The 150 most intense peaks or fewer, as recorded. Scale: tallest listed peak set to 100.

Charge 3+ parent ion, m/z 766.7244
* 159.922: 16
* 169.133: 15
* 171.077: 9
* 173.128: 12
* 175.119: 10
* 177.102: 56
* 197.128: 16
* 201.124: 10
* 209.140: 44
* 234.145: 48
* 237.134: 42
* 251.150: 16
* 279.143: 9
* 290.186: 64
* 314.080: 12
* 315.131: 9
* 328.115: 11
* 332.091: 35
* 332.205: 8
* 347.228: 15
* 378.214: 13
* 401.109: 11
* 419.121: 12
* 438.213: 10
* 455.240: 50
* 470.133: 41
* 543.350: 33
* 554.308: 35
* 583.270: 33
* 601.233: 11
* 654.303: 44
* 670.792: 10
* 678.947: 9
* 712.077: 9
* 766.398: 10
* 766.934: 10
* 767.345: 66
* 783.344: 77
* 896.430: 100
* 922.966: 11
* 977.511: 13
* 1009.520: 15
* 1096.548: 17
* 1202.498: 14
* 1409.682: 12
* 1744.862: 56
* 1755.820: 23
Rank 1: [Carbamidomethyl]-FLHVPDTFEGHFDGVPVISK [20%]; alternatively FLH[Carbamidomethyl]VPDTFEGHFDGVPVISK [20%]; alternatively other [60%]
The site of the modification is ambiguous.
Measured neutral mass: 2297.151 Da
Explained peaks for the leading candidate:
290.19 → a2
177.10 → a1
1744.86 → y16
455.24 → b3
234.15 → y2
554.31 → b4
543.35 → y5
1755.82 → b15
347.23 → y3

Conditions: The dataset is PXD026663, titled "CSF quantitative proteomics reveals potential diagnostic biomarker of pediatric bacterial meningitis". Sample species: Homo sapiens. Experimental condition: material: cerebrospinal fluid. Digestion enzyme: trypsin. Spectrometer: Q Exactive. These are deconvoluted peaks, so an ion of higher charge, the precursor included, can appear at its 1+ m/z.